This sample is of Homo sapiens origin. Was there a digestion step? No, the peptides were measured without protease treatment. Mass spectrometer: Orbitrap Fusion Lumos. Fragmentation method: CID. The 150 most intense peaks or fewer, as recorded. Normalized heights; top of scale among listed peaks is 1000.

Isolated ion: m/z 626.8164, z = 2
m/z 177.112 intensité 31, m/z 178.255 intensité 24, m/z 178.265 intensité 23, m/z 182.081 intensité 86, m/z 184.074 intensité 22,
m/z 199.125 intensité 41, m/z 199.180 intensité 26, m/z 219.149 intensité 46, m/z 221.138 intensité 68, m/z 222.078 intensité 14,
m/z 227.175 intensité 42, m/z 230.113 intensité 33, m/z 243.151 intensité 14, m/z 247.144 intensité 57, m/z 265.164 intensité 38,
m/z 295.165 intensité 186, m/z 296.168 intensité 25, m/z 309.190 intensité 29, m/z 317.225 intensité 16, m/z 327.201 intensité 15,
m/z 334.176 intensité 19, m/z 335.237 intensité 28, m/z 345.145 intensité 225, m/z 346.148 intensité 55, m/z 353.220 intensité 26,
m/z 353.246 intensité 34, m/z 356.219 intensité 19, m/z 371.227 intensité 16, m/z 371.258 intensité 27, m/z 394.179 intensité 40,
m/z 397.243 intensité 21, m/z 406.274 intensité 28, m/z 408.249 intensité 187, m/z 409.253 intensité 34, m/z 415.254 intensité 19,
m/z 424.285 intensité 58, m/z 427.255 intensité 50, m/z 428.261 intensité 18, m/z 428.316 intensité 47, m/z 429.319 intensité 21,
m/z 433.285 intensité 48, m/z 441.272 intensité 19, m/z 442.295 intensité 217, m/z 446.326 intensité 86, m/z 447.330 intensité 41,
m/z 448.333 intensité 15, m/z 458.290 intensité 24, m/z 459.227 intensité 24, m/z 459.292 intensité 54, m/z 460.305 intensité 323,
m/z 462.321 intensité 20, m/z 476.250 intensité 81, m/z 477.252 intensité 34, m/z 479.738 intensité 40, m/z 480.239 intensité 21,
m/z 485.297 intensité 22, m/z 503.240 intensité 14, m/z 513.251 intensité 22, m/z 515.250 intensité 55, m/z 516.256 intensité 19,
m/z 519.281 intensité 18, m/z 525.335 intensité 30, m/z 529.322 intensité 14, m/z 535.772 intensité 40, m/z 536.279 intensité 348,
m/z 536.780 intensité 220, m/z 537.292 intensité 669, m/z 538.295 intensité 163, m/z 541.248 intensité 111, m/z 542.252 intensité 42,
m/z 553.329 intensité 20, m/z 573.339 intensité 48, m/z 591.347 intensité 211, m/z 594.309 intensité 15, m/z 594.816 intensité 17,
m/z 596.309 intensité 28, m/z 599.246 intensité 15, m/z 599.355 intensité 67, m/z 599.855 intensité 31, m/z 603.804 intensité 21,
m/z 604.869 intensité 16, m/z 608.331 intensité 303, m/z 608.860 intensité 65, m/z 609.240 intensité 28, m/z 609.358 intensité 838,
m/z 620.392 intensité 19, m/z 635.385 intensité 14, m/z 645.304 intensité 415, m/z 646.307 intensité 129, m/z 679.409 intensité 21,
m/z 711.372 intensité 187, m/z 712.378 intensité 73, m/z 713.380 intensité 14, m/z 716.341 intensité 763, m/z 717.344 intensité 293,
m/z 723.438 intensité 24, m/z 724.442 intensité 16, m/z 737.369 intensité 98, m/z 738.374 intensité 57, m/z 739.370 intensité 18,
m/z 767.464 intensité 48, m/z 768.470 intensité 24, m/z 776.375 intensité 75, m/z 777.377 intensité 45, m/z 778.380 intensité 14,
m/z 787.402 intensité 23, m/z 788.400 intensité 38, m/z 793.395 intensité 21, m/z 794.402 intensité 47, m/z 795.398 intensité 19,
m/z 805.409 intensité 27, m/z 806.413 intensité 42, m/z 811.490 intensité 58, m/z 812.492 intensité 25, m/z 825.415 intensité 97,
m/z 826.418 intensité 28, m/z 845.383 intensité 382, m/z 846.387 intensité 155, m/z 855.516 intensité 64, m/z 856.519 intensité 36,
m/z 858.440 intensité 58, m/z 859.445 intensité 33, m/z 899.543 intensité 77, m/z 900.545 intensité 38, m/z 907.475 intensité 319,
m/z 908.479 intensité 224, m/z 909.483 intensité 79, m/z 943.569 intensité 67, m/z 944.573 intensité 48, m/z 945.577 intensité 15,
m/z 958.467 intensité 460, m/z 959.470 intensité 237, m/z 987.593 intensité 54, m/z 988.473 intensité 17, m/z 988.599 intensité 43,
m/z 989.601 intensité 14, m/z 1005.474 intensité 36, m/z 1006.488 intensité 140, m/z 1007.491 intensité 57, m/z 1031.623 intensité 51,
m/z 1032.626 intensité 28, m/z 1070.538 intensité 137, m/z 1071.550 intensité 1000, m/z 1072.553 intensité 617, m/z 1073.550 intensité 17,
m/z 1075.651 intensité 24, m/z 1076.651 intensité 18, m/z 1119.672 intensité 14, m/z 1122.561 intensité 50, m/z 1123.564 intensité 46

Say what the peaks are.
[(182.081, "y1"), (295.165, "y2"), (408.249, "y3"), (537.292, "y4"), (608.331, "y5"), (794.402, "y6"), (1006.488, "y8"), (247.144, "b2"), (459.227, "b4"), (645.304, "b5"), (716.341, "b6"), (845.383, "b7"), (958.467, "b8"), (1071.550, "b9"), (519.281, "y4-H2O"), (988.473, "y8-H2O"), (219.149, "a2"), (199.180, "int. IL-CO"), (227.175, "int. IL"), (356.219, "int. EIL"), (427.255, "int. AEIL"), (599.246, "int. PDWAE"), (296.168, "y2 M+1"), (409.253, "y3 M+1"), (428.261, "int. AEIL M+1"), (538.295, "y4 M+1"), (646.307, "b5 M+1"), (717.344, "b6 M+1"), (846.387, "b7 M+1"), (959.470, "b8 M+1"), (1007.491, "y8 M+1"), (1072.553, "b9 M+1"), (1073.550, "b9 M+2")]

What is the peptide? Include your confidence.
FVPDWAEILY
Match confidence: high, 99%
Lower-ranked matches: none in contention
Another precursor seems to contribute: VFM[+15.9949]FPVGLYY/2 at m/z 626.31, with y2 345.145, b3 394.179, y4 515.250, b4 541.248, y6 711.372, b6 737.369, y7 858.440, b8 907.475, y8 1005.474, b9 1070.538